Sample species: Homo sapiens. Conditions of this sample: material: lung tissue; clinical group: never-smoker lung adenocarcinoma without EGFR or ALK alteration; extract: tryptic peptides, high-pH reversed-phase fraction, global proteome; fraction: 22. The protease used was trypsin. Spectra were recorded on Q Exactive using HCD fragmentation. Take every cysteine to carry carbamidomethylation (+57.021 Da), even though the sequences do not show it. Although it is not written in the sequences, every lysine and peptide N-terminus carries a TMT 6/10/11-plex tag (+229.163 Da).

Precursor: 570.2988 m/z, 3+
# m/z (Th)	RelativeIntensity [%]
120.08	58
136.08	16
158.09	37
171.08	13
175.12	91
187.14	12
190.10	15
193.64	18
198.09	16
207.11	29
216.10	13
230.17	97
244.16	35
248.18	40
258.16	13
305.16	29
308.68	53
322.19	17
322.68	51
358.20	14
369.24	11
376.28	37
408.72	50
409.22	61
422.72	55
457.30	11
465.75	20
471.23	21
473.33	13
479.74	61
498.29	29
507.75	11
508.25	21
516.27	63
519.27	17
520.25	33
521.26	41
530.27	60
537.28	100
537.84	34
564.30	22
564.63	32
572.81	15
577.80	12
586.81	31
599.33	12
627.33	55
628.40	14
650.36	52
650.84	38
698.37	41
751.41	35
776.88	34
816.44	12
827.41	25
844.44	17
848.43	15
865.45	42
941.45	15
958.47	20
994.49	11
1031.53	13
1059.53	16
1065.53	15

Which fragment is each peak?
120.08 → imm(F)
158.09 → y1-NH3
175.12 → y1
193.64 → b1^2
198.09 → NT-H2O internal
216.10 → NT internal
230.17 → cleaved tag
258.16 → b2^2
305.16 → y2-NH3
322.19 → y2
322.68 → b3^2
358.20 → b4^2
409.22 → y3
422.72 → b5^2
471.23 → b6-NH3^2
479.74 → b6^2
498.29 → b2-NH3
519.27 → y4-H2O
520.25 → y4-NH3
521.26 → b7-H2O^2
530.27 → b7^2
537.28 → y4
564.30 → parent-H2O^3
564.63 → parent-NH3^3
577.80 → b8-H2O^2
586.81 → b8^2
627.33 → b3-NH3
650.36 → y5
650.84 → b9^2
698.37 → b4-NH3
751.41 → y6
816.44 → a5
827.41 → b5-NH3
844.44 → b5
848.43 → y7-NH3
865.45 → y7
941.45 → b6-NH3
958.47 → b6
994.49 → y8
1031.53 → a7
1059.53 → b7
1065.53 → y9

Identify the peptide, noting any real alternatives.
1. REEAENTLQSFR - 99%

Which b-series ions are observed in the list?
b1, b2, b3, b4, b5, b6, b7, b8 and b9.

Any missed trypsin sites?
1, located after R1.

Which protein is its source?
Vimentin (VIM, P08670), residues 196 to 207.